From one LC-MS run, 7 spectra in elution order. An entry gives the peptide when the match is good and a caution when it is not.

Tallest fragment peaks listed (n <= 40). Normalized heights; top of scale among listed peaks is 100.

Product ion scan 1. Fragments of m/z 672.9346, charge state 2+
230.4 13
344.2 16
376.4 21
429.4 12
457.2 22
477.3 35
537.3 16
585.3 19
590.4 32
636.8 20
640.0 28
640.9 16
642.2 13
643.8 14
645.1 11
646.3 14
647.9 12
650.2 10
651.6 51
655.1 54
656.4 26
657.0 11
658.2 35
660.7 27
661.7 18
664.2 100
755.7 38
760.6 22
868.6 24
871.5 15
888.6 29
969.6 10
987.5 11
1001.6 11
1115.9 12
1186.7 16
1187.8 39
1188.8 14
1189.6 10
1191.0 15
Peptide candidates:
1. [+229.1629]-NIQK[+42.0106]ITK[+229.1629] (0.85)
2. [+229.1629]-NLQK[+42.0106]ITK[+229.1629] (0.10)
The I/L forms fit the peaks equally well.
Ions assigned, taking the likeliest candidate: b1 = 344.2, y1 = 376.4, a2 = 429.4, b2 = 457.2, y2 = 477.3, b3 = 585.3, y3 = 590.4, p-18^2 = 664.2, b4 = 755.7, y4 = 760.6, b5 = 868.6, y5-17 = 871.5, y5 = 888.6, b6 = 969.6, y6 = 1001.6

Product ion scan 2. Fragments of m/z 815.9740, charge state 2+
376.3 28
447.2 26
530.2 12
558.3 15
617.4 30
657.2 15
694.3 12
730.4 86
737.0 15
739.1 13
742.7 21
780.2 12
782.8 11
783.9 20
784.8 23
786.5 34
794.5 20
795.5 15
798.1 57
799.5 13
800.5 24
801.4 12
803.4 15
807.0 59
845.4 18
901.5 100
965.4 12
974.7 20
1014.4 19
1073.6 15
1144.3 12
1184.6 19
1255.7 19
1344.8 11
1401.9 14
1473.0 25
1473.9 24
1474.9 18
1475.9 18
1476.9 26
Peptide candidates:
1. [+229.1629]-GPSSVEDIK[+42.0106]AK[+229.1629] (0.99)
Ions assigned: y1 = 376.3, y2 = 447.2, a4 = 530.2, b4 = 558.3, y3 = 617.4, b5 = 657.2, y4 = 730.4, b6 = 786.5, p-18^2 = 807.0, y5 = 845.4, b7 = 901.5, y6 = 974.7, b8 = 1014.4, y7 = 1073.6, b9 = 1184.6, b10 = 1255.7, y10 = 1344.8

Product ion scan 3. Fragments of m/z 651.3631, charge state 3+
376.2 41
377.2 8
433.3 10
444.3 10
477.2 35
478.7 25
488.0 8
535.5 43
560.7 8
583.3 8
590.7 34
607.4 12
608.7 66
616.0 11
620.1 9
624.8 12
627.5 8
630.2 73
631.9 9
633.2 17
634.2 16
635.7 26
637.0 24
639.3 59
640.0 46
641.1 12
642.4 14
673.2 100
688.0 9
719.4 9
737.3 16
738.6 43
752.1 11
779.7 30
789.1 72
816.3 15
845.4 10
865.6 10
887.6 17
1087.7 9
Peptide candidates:
1. [+229.1629]-SEK[+42.0106]SIASLQEMTK[+229.1629] (0.99)
Ions assigned: y1 = 376.2, y1 M+1 = 377.2, y5^2 = 433.3, b6^2 = 444.3, y2 = 477.2, b7-18^2 = 478.7, b7^2 = 488.0, b9^2 = 608.7, b10^2 = 673.2, y4 = 737.3, b11^2 = 738.6, b12^2 = 789.1, b5 = 816.3

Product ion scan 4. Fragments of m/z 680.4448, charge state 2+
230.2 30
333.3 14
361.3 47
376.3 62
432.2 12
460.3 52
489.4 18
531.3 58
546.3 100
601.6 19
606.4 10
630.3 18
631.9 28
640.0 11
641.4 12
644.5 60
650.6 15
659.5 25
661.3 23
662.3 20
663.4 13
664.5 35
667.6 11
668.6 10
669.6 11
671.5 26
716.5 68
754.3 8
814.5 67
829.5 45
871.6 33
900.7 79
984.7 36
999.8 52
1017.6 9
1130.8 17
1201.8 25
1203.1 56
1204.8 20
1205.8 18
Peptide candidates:
1. [+229.1629]-MVALK[+42.0106]GIK[+229.1629] (0.99)
Ions assigned: a1 = 333.3, b1 = 361.3, y1 = 376.3, a2 = 432.2, b2 = 460.3, y2 = 489.4, b3 = 531.3, y3 = 546.3, b4 = 644.5, p-18^2 = 671.5, y4 = 716.5, b5 = 814.5, y5 = 829.5, b6 = 871.6, y6 = 900.7, b7 = 984.7, y7 = 999.8

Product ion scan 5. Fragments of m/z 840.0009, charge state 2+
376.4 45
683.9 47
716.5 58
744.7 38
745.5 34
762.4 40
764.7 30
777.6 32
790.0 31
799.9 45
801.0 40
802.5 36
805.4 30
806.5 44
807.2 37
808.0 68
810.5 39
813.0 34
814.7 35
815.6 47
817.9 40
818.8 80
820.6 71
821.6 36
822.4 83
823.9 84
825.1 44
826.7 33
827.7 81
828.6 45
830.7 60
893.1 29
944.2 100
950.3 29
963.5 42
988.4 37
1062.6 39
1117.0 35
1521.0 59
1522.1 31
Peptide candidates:
1. [+229.1629]-K[+229.1629]ENSSVEAK[+229.1629] (0.70)
2. other (0.30)
Ions assigned: y1 = 376.4, b2 = 716.5, y5 = 762.4, a3 = 802.5, b3 = 830.7, y7 = 963.5

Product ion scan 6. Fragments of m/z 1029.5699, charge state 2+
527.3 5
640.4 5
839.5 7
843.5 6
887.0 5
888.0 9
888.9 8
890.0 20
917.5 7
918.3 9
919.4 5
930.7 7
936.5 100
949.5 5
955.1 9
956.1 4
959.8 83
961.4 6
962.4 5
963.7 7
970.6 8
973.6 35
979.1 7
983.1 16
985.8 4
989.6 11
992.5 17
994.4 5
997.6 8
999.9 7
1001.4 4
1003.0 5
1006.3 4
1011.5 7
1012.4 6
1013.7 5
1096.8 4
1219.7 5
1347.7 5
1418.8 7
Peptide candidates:
1. [+229.1629]-ALLLAQWAWQEGSVTR (0.90)
Ions assigned: b3 = 527.3, b4 = 640.4, b6 = 839.5, a7 = 997.6, b8 = 1096.8, y10 = 1219.7, y11 = 1347.7, y12 = 1418.8

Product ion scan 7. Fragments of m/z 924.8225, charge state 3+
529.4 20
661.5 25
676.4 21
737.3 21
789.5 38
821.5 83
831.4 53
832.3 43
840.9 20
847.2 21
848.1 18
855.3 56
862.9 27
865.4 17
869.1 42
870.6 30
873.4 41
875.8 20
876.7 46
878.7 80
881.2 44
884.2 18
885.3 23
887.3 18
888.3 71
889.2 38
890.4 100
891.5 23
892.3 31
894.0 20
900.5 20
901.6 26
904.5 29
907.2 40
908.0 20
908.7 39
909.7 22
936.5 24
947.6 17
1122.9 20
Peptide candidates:
1. [+229.1629]-DAIFIMTSNVASDEIAQHALQLR (0.90)
Ions assigned: y4 or b3 = 529.4, b4 = 676.4, y6 = 737.3, b5 = 789.5, b14^2 = 862.9, y7 = 865.4, y16^2 = 876.7, y8 = 936.5, y20^2 or b19^2 = 1122.9

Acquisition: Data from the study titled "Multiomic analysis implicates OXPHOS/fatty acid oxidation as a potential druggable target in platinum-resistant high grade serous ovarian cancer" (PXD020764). The sample is from Homo sapiens. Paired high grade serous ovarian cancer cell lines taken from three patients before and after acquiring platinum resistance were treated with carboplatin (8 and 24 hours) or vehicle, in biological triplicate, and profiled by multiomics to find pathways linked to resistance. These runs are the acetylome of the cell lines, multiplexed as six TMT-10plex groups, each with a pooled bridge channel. Sample details: material: cells; health: high grade serous ovarian cancer; extract: acetyl-lysine peptide enrichment (acetylome); multiplexed conditions: cell line pairs (platinum-sensitive and resistant), carboplatin 8 h, 24 h or vehicle, plus bridge channel. Digestion enzyme: trypsin. Fragmentation by CID; spectra measured on Orbitrap Fusion. Fragment m/z values are accurate only to about 0.5.